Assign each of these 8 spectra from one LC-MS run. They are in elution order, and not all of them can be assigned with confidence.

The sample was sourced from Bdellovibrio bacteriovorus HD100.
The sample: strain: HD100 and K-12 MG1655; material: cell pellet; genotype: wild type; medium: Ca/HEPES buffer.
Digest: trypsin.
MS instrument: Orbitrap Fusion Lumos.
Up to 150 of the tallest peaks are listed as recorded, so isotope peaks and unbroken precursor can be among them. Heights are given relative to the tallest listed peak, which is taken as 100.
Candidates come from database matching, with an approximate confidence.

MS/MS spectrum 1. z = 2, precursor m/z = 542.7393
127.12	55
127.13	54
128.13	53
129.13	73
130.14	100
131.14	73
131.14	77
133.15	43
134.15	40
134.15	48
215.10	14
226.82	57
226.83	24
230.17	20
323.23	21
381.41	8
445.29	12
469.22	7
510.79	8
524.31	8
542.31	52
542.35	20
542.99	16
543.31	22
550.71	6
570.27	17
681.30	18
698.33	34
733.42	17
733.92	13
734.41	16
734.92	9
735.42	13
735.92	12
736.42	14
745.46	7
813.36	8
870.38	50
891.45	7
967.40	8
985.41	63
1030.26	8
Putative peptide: none found

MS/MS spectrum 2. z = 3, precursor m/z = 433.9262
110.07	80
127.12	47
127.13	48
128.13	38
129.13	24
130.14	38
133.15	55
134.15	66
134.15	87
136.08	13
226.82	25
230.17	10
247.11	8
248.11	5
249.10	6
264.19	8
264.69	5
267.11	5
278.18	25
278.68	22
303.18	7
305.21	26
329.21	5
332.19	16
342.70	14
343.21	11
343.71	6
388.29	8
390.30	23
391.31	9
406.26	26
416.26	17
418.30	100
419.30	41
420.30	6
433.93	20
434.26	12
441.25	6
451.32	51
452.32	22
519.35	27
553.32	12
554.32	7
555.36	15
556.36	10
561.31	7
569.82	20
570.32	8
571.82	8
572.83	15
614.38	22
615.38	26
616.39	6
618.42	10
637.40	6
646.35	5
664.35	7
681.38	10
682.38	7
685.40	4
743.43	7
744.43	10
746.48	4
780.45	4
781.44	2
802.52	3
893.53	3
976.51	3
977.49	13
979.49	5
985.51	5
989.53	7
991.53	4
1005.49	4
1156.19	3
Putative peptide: none found

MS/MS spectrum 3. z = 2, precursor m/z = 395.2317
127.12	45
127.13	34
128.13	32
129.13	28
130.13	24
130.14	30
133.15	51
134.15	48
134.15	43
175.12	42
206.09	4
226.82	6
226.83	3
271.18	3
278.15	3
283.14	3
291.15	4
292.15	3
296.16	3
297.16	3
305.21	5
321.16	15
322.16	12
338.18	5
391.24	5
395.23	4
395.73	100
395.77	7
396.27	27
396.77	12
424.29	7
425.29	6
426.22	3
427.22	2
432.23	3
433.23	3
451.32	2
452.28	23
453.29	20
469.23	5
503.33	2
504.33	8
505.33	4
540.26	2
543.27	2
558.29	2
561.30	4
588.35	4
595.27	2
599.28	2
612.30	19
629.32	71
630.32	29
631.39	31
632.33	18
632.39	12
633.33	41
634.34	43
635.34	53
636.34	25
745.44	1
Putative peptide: unassigned

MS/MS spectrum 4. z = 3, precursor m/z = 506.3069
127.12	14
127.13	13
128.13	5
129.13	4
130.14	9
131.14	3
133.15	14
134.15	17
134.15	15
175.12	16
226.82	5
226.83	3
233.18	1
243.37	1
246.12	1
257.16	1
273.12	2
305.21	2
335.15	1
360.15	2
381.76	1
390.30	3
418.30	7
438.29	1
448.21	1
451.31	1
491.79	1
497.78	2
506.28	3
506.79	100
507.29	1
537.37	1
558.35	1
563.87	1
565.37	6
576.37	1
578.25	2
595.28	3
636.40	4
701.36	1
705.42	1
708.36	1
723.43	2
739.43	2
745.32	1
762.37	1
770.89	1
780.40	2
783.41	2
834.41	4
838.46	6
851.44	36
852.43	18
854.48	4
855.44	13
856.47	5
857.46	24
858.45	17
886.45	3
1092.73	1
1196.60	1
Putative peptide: no reliable match

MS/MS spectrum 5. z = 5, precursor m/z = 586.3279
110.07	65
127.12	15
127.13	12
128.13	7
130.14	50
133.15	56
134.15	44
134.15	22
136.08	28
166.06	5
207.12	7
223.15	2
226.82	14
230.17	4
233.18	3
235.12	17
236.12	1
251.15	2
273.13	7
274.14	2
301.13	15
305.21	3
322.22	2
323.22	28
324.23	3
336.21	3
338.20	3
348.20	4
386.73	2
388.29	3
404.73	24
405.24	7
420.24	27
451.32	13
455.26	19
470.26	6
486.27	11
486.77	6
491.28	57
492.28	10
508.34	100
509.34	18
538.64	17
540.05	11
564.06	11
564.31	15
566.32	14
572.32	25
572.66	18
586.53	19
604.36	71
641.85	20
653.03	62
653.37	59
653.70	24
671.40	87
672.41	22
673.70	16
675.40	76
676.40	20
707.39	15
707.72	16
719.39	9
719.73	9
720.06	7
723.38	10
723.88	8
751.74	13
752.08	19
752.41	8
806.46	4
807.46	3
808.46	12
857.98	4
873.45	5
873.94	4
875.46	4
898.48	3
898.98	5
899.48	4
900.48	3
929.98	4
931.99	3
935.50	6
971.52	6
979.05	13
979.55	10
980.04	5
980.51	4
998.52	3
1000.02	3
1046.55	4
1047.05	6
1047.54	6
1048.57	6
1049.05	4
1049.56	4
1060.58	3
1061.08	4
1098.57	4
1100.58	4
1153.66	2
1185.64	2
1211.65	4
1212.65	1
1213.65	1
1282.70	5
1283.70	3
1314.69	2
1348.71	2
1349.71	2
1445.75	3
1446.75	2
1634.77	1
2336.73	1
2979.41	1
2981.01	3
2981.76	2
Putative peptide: not identified

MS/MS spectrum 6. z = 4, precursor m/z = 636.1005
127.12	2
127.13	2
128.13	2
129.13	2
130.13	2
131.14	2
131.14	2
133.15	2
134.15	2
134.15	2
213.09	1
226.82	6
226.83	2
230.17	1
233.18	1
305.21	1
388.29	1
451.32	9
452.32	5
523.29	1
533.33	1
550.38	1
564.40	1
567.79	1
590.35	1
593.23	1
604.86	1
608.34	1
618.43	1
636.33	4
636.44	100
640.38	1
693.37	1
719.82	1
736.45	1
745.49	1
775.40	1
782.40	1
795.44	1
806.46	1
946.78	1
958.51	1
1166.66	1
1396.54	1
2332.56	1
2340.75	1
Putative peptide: not identified

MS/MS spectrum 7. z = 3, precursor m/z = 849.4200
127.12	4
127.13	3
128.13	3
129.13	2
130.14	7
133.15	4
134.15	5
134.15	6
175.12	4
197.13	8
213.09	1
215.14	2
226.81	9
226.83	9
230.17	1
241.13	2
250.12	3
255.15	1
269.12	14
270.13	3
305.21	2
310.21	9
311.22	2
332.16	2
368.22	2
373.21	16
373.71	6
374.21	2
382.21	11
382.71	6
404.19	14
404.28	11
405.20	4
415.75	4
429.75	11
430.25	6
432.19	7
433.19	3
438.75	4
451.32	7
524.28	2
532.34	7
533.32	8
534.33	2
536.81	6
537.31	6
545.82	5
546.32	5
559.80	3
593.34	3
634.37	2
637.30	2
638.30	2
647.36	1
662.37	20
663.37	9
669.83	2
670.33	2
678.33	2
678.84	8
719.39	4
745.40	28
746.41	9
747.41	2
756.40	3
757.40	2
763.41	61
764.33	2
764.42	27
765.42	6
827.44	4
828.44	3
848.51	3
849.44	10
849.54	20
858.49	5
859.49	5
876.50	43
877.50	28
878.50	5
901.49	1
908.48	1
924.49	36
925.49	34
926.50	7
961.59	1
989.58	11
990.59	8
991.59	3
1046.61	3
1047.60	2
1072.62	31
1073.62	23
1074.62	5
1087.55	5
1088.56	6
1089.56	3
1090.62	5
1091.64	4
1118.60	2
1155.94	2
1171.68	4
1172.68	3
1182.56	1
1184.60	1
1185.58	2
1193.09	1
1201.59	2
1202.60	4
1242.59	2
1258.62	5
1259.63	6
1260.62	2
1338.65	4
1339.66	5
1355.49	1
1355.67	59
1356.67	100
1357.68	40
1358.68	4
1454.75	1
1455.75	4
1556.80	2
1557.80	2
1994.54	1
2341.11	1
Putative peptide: unidentified
Seems to contain ions of: [TMTpro]-VEETLLTVPGNYPAYYAAIR (3+), giving 175.12 y1+, 533.32 b2+, 593.34 y5+, 662.37 b3+, 756.40 y6+, 763.41 b4+, 827.44 y7+, 876.50 b5+, 924.49 y8+, 989.58 b6+, 1087.55 y9+, 1090.62 b7+, 1201.59 y10+, 1258.62 y11+, 1355.67 y12+, 1454.75 y13+

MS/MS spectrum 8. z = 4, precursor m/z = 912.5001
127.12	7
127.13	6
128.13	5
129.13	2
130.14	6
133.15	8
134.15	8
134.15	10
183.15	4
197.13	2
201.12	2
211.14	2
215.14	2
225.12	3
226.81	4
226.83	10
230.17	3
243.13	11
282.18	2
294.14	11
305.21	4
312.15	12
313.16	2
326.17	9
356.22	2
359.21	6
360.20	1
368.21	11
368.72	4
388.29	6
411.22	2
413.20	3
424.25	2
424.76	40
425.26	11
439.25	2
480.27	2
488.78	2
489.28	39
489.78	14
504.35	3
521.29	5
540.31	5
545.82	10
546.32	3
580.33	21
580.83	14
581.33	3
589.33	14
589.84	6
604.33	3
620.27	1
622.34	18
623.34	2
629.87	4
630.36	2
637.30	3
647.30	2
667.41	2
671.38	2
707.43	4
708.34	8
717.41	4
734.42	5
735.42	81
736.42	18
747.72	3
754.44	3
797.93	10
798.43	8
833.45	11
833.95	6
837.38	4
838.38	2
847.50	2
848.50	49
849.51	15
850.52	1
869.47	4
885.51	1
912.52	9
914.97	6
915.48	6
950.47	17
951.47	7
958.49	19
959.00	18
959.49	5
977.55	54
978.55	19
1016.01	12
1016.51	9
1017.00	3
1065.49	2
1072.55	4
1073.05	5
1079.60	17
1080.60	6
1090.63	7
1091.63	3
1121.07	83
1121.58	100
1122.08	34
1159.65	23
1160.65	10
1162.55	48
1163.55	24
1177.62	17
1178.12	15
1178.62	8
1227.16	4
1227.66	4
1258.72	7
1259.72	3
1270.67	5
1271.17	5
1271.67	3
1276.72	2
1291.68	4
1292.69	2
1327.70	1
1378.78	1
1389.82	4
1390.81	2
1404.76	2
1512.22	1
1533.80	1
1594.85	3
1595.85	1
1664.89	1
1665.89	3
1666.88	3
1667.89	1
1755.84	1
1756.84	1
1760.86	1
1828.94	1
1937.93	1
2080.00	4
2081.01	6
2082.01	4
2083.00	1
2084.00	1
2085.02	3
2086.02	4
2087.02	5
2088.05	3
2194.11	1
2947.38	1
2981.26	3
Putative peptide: unidentified